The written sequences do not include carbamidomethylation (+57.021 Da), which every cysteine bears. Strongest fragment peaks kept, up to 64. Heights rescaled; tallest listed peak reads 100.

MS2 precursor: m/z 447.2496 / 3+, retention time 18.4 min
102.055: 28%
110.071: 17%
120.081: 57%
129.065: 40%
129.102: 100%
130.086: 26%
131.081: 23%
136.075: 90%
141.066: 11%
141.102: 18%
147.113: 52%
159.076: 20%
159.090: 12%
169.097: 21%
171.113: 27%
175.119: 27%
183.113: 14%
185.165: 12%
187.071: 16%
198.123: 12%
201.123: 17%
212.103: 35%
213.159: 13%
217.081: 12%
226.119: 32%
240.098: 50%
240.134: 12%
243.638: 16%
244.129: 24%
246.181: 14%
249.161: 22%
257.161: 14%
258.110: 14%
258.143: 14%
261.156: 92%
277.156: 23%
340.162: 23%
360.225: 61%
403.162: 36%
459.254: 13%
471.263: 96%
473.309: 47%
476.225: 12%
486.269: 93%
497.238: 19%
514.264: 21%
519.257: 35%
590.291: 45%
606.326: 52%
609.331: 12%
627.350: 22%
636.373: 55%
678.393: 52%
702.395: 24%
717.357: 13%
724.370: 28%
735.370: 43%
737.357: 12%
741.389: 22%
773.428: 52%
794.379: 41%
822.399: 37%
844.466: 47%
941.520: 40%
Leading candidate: KQEQLNIPNQK (firm)
Modified residues: none; Chemical formula: C57H98N18O19; Calculated monoisotopic mass: 1338.7256 Da; Precursor error: +1.0 ppm; Matched intensity: 29%; Cleavages seen: 7 of 10; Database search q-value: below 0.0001; Taxon: Toxoplasma gondii; Observed mass: 1338.727 Da; Order taken from the database: E3-Q4, P8-Q10
Explained peaks: 102.055 -> imm. E | 120.081 -> b2-H2O^2 | 129.102 -> y1-H2O | 130.086 -> y1-NH3 | 147.113 -> y1 | 240.134 -> b2-NH3 | 243.638 -> y4^2 | 257.161 -> b2 | 258.143 -> y2-NH3 | 340.162 -> internal PNQ | 486.269 -> y4 | 497.238 -> b4-NH3 | 514.264 -> b4 | 606.326 -> y10^2 | 609.331 -> b5-H2O | 627.350 -> b5 | 724.370 -> b6-NH3 | 741.389 -> b6

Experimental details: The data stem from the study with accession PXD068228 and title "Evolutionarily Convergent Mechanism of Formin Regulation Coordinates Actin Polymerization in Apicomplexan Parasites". Material from Toxoplasma gondii ME49 was analysed. The sample: strain: ME49; extract: in-gel tryptic digest. The proteins were cleaved with trypsin. For these measurements the instrument was Orbitrap Eclipse.